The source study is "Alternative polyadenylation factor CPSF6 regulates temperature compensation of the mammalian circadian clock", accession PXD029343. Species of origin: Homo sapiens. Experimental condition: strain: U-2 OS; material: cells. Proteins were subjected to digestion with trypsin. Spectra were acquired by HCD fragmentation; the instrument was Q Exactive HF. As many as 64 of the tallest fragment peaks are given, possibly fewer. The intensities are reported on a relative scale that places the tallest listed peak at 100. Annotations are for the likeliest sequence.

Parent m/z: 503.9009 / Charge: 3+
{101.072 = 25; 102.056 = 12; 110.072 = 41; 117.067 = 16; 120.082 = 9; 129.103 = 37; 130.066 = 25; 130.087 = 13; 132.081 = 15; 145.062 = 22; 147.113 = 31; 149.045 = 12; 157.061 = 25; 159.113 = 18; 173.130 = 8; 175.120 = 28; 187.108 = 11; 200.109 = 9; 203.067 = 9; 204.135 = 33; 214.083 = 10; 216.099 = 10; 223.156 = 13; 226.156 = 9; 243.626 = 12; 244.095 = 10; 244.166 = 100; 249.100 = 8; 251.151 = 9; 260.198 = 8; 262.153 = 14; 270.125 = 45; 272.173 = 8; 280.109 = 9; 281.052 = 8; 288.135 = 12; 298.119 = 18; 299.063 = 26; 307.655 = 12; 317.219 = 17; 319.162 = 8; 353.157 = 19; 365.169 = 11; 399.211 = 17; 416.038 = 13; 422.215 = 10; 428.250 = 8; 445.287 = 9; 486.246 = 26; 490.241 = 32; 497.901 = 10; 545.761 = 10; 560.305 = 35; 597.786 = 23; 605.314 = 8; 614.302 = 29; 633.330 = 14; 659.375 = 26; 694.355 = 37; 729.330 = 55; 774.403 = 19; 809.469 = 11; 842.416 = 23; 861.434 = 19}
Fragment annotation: [(101.072, "Imm-Q"), (102.056, "a1"), (110.072, "Imm-H"), (175.120, "y1"), (200.109, "y3++"), (216.099, "int GAS"), (243.626, "y4++"), (244.095, "int N[Deamidated]GA"), (262.153, "y2"), (288.135, "a2"), (298.119, "b2-H2O"), (307.655, "y6++"), (353.157, "int SQH"), (365.169, "y7++"), (399.211, "y3"), (486.246, "y4"), (490.241, "y9++"), (497.901, "precursor-H2O+++"), (545.761, "y10-NH3++"), (597.786, "y11++"), (614.302, "y6"), (729.330, "y7"), (842.416, "y8")]
ID: EWSQHIN[Deamidated]GASHSR
Estimated confidence: almost certain, 99%
Mods: deamidation on N7 | Molecular formula: C63H92N22O22 | Theoretical neutral mass: 1508.6757 Da | Precursor mass error: +3.5 ppm | Share of listed intensity explained: 37% | Bonds covered: 9 of 12 | Species: Homo sapiens | Observed mass: 1508.681 Da